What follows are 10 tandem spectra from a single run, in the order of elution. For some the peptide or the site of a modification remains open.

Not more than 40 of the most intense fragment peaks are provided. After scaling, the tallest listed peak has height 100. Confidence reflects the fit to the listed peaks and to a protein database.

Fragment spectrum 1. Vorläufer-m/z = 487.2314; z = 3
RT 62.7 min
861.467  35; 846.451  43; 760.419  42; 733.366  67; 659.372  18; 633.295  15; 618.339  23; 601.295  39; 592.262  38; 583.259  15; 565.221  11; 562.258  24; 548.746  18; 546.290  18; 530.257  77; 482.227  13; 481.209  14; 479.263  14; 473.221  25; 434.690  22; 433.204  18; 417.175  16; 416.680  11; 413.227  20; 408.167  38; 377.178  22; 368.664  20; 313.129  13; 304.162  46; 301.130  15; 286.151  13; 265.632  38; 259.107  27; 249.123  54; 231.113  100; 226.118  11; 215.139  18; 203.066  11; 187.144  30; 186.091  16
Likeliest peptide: LGHMIQM[+15.9949]ASGNER
Match confidence: 60%
Also possible: LGHM[+15.9949]IQMASGNER, probability 30%
From protein: Riboflavin biosynthesis protein RibBA (ribBA, Q8KC35); Species: Chlorobaculum tepidum; Measured neutral mass: 1458.672 Da
Peaks accounted for for the first candidate:
* 286.151 = y(2)-18
* 304.162 = y(2)
* 562.258 = y(5)
* 633.295 = y(6)
Likely also present: ITTINDVAK (2+, m/z 487.78): b(2) 215.139, y(5) 546.290, y(6) 659.372, y(7) 760.419, y(8) 861.467

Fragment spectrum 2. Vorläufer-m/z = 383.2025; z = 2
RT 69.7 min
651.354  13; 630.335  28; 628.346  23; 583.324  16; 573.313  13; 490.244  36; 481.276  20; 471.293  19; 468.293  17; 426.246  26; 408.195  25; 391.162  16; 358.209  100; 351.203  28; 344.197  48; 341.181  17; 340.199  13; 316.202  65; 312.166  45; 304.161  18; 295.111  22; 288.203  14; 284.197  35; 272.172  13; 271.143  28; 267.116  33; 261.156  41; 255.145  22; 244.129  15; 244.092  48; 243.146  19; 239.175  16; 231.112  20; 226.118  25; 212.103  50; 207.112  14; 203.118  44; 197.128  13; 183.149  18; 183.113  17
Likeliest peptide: VMGLAM[+15.9949]K
Match confidence: 55%
Measured neutral mass: 764.390 Da
Peaks accounted for:
* 203.118 = a(2)
* 231.112 = b(2)
* 351.203 = prec-64^2
* 471.293 = y(5)-64

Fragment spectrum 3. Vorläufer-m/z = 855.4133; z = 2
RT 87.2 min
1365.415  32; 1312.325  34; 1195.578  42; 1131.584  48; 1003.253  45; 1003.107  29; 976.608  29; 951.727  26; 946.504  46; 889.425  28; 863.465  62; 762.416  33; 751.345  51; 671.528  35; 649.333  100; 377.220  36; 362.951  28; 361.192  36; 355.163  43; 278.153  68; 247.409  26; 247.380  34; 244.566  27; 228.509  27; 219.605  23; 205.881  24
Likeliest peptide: AALGSDGQM[+15.9949]TLGNTVMK
Match confidence: 90%
Theoretical neutral mass: 1708.8124 Da; Error: -0.2 ppm; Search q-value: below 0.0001; From protein: ATP-dependent protease subunit HslV (hslV, Q8KD62); Species: Chlorobaculum tepidum; Measured neutral mass: 1708.812 Da
Peaks accounted for:
* 278.153 = y(2)
* 377.220 = y(3)
* 649.333 = y(6)
* 762.416 = y(7)
* 863.465 = y(8)
* 946.504 = y(9)-64
* 1131.584 = y(11)-64
* 1195.578 = y(11)

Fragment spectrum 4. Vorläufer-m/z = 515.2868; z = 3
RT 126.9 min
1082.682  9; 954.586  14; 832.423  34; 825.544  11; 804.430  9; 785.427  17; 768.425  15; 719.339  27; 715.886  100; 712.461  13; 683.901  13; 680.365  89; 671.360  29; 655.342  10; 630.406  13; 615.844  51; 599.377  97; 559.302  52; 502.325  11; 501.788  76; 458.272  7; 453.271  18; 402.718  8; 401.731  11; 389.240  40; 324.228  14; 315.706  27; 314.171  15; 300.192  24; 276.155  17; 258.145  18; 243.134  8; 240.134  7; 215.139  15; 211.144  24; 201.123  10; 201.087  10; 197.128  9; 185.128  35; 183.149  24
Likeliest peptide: LAEIDSLGDLVSRR
Match confidence: 99%
Theoretical neutral mass: 1542.8366 Da; Error: +1.3 ppm; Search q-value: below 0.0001; From protein: DNA-directed RNA polymerase subunit alpha (rpoA, Q8KAJ8); Species: Chlorobaculum tepidum; Measured neutral mass: 1542.839 Da
Peaks accounted for:
* 185.128 = b(2)
* 201.087 = int. AE
* 215.139 = int. EI-28
* 240.134 = int. SLG-18
* 243.134 = int. EI
* 258.145 = int. SLG
* 300.192 = int. LVS
* 314.171 = b(3)
* 315.706 = y(5)^2
* 401.731 = y(7)^2
* 458.272 = y(8)^2
* 501.788 = y(9)^2
* 559.302 = y(10)^2
* 615.844 = y(11)^2
* 630.406 = y(5)
* 671.360 = y(12)-18^2
* 680.365 = y(12)^2
* 715.886 = y(13)^2
* 785.427 = y(7)-17
Likely also present: ISNM[+15.9949]KELLPILEK (3+, m/z 515.30): b(2) 201.123, y(2) 276.155, y(3) 389.240, y(4) 502.325, y(5) 599.377, y(6) 712.461, b(6) 719.339, y(7) 825.544, b(7) 832.423, y(8) 954.586, y(9) 1082.682

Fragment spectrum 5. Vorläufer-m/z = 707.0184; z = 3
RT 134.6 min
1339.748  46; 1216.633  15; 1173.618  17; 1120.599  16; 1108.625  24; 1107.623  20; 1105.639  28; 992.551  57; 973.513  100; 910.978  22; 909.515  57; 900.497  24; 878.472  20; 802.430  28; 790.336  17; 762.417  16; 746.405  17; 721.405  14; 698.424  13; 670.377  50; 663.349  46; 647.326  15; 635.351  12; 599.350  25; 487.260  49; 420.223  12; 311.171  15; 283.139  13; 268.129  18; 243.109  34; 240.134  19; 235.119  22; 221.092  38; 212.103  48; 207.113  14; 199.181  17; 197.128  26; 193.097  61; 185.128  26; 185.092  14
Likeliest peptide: NGAFDPSTIGSVPNVGLM[+15.9949]AQK
Match confidence: 90%
Theoretical neutral mass: 2118.0416 Da; Error: -3.9 ppm; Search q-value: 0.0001; From protein: Isocitrate dehydrogenase [NADP] (icd, Q8KFH5); Species: Chlorobaculum tepidum; Measured neutral mass: 2118.033 Da
Peaks accounted for:
* 243.109 = b(3)
* 311.171 = int. VPN
* 487.260 = y(9)^2
* 599.350 = y(6)-64
* 663.349 = y(6)
* 698.424 = y(7)-64
* 762.417 = y(7)
* 790.336 = b(8)
* 909.515 = y(9)-64
* 973.513 = y(9)
* 1216.633 = y(12)

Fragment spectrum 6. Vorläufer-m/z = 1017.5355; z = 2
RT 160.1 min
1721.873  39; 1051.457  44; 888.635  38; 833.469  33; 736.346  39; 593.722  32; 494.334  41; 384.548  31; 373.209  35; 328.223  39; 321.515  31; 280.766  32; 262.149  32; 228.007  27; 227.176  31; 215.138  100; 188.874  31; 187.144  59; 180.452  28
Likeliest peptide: TIILALGTSIGEEEFSPEK
Match confidence: 90%
Theoretical neutral mass: 2033.0569 Da; Error: -0.2 ppm; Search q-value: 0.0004; From protein: DNA gyrase subunit B (gyrB, Q8KAA3); Species: Chlorobaculum tepidum; Measured neutral mass: 2033.056 Da
Peaks accounted for:
* 187.144 = a(2)
* 215.138 = b(2)
* 227.176 = int. II
* 328.223 = b(3)
* 373.209 = y(3)
* 494.334 = b(5)-18
* 736.346 = y(6)
* 1051.457 = y(9)

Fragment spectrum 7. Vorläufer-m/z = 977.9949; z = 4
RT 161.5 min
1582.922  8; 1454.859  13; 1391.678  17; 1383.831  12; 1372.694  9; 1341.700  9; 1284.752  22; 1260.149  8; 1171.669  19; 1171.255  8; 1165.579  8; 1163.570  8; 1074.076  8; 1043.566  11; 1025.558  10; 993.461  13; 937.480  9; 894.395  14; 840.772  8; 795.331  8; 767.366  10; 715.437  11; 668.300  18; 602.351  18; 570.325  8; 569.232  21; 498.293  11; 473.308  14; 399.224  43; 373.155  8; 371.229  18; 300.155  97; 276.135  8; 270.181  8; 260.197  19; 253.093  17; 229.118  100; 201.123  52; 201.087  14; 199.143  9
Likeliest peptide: VEAVVVSTQHDPEPAGM[+15.9949]SEAEFQAVIKNDVIENVIK
Match confidence: 90%
Theoretical neutral mass: 3907.9513 Da; Error: -0.2 ppm; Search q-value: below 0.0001; From protein: S-adenosylmethionine synthase (metK, Q8KEG7); Species: Chlorobaculum tepidum; Measured neutral mass: 3907.950 Da
Peaks accounted for:
* 199.143 = int. VV
* 201.087 = int. EA
* 201.123 = a(2)
* 229.118 = b(2)
* 253.093 = int. HD
* 260.197 = y(2)
* 270.181 = int. AVV
* 276.135 = int. FQ
* 300.155 = b(3)
* 371.229 = a(4)
* 373.155 = int. PAGM[+15.9949]
* 399.224 = b(4)
* 473.308 = y(4)
* 498.293 = b(5)
* 602.351 = y(5)
* 715.437 = y(6)
* 1025.558 = y(9)-18
* 1043.566 = y(9)
* 1165.579 = b(11)
* 1171.669 = y(10)
* 1284.752 = y(11)
* 1372.694 = y(25)^2
* 1383.831 = y(12)
* 1391.678 = b(13)
* 1454.859 = y(13)
* 1582.922 = y(14)

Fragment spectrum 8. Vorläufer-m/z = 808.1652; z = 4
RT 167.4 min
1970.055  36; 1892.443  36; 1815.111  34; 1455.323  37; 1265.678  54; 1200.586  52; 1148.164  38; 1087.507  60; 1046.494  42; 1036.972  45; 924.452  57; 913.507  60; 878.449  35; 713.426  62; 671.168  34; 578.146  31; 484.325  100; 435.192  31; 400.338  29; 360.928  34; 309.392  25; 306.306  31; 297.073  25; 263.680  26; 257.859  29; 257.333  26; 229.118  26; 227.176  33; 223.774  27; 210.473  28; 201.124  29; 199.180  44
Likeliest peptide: LLDTYSHADAIPDPEHDLSLLAETQPVLR
Match confidence: 60%
Measured neutral mass: 3228.632 Da
Peaks accounted for:
* 199.180 = a(2)
* 227.176 = b(2)
* 484.325 = y(4)
* 713.426 = y(6)
* 913.507 = y(8)
* 1036.972 = b(19)-18^2
* 1087.507 = b(10)
* 1200.586 = b(11)

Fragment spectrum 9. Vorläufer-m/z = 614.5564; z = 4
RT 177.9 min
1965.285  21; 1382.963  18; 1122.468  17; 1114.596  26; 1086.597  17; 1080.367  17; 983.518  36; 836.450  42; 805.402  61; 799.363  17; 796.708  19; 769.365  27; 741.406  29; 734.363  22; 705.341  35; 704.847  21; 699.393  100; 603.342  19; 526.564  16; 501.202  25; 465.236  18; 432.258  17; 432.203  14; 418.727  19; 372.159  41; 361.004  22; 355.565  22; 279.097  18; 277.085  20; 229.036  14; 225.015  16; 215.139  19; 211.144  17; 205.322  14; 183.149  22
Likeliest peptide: M[+15.9949]IRPGYAIEYDFFHPWQIR
Match confidence: 90%
Theoretical neutral mass: 2454.1943 Da; Error: +0.9 ppm; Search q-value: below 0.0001; From protein: tRNA uridine 5-carboxymethylaminomethyl modification enzyme MnmG (mnmG, Q8KA85); Species: Chlorobaculum tepidum; Measured neutral mass: 2454.196 Da
Peaks accounted for:
* 418.727 = y(6)^2
* 432.203 = int. FFH
* 699.393 = y(5)
* 704.847 = y(10)^2
* 734.363 = b(6)
* 741.406 = b(7)-64
* 769.365 = y(11)^2
* 805.402 = b(7)
* 836.450 = y(6)
* 983.518 = y(7)

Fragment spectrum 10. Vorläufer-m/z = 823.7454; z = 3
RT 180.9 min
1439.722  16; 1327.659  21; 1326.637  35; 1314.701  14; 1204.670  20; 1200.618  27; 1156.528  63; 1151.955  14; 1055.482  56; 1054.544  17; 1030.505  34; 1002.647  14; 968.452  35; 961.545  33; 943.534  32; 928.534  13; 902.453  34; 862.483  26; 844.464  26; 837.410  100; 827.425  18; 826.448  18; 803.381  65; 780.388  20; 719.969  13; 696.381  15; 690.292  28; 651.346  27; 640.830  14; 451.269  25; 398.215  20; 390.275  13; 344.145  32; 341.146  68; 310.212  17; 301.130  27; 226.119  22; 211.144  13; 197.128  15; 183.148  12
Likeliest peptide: YHFNQLVQLGLTSMGEAEYLR
Match confidence: 99%
Theoretical neutral mass: 2468.2158 Da; Error: -0.6 ppm; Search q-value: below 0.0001; From protein: Aminoglycoside phosphotransferase domain-containing protein (CT2055, Q8KAU7); Species: Chlorobaculum tepidum; Measured neutral mass: 2468.214 Da
Peaks accounted for:
* 301.130 = b(2)
* 451.269 = y(3)
* 651.346 = y(5)
* 690.292 = b(5)
* 780.388 = y(6)
* 803.381 = b(6)
* 837.410 = y(7)
* 902.453 = b(7)
* 968.452 = y(8)
* 1030.505 = b(8)
* 1055.482 = y(9)
* 1156.528 = y(10)
* 1200.618 = b(10)
* 1326.637 = y(12)
* 1439.722 = y(13)

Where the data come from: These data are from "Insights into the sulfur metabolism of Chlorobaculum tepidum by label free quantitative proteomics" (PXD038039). Sample origin: Chlorobaculum tepidum TLS. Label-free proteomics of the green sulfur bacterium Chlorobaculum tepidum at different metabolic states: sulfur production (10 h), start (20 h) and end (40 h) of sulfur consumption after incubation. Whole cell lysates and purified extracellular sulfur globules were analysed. Sample details: material: whole cell lysate; time: 40 hours post incubation. Enzymatic digestion was performed using trypsin. Fragmentation method: HCD.